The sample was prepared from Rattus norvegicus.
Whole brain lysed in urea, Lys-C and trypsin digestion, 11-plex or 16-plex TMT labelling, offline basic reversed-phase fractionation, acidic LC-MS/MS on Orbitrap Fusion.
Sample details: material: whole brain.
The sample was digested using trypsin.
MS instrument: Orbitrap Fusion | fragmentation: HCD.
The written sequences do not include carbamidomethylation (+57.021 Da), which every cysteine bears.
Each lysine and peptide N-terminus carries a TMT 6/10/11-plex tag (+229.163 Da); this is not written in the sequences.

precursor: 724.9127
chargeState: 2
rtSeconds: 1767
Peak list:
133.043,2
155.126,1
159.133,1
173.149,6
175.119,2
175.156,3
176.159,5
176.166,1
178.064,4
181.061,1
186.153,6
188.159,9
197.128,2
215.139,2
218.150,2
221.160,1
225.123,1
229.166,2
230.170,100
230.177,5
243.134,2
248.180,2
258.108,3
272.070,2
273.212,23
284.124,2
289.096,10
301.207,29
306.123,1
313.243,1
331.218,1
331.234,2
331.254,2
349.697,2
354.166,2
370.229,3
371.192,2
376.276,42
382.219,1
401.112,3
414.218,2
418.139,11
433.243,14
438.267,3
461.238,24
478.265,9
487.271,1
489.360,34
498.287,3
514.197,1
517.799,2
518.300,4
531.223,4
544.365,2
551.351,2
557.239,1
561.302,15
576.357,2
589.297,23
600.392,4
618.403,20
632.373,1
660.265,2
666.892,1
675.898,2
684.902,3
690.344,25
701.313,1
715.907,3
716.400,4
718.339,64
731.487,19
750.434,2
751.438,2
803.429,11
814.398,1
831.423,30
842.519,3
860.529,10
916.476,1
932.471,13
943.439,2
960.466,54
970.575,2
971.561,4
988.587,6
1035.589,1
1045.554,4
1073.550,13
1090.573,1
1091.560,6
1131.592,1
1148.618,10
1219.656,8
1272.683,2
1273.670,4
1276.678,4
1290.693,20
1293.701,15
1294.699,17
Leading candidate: ACQELELK
ID confidence: firm, 99%
Molecular formula: C57[13C]8H111N13[15N]2O19S; Precursor mass error: -0.1 ppm; Backbone bonds with an ion: 7 of 7; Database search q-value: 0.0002; Neutral mass: 1447.811 Da
Fragment matches: 133.043 imm. C(cam); 215.139 internal-EL-CO; 225.123 internal-EL-H2O; 230.170 cleaved tag; 243.134 internal-EL; 258.108 internal-QE; 273.212 a1; 289.096 internal-CQ; 301.207 b1; 371.192 internal-QEL; 376.276 y1; 418.139 internal-CQE; 433.243 a2; 461.238 b2; 489.360 y2; 531.223 internal-CQEL; 561.302 a3; 589.297 b3; 600.392 y3-H2O; 618.403 y3; 690.344 a4; 701.313 b4-NH3; 715.907 precursor-H2O²⁺; 716.400 precursor-NH3²⁺; 718.339 b4; 731.487 y4; 803.429 a5; 814.398 b5-NH3; 831.423 b5; 842.519 y5-H2O; 860.529 y5; 932.471 a6; 943.439 b6-NH3; 960.466 b6; 970.575 y6-H2O; 971.561 y6-NH3; 988.587 y6; 1045.554 a7; 1073.550 b7; 1131.592 y7-NH3; 1148.618 y7